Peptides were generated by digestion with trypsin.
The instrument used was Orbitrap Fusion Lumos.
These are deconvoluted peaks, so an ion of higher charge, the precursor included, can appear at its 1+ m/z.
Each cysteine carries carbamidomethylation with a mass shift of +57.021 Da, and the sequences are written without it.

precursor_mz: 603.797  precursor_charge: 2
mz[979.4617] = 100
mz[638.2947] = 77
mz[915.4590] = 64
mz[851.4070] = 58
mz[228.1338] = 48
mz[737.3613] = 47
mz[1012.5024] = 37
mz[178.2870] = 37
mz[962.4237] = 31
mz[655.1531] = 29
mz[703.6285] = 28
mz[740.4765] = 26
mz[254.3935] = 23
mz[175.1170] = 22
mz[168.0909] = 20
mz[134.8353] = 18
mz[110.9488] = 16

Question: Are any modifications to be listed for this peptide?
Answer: Yes. Present: oxidation on M8.

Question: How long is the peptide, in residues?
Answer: Residues: 10.

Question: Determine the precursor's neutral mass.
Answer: With 1.00728 as the proton mass, (m/z − 1.00728) × 2 = 1205.579 Da.

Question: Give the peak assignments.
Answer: y_1 (175.1170) | b_2 (228.1338) | y_5 (638.2947) | y_6 (737.3613) | y_7 (851.4070) | y_8-CH4SO (915.4590) | y_8-NH3 (962.4237) | y_8 (979.4617)

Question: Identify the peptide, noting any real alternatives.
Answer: {"VQQNVSTM[Oxidation]QR": "99%"}

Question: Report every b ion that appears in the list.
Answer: b2.

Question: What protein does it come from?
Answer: LD23667p (Syx7, Q7K0X9), residues 37 to 46.

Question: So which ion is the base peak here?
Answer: At m/z 979.4617 the ion is y_8, which denotes the last 8 residues (QNVSTMQR), charge 1+.

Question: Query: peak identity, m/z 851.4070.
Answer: You are looking at y_7 at m/z 851.4070, which corresponds to the last 7 residues (NVSTMQR), charge 1+.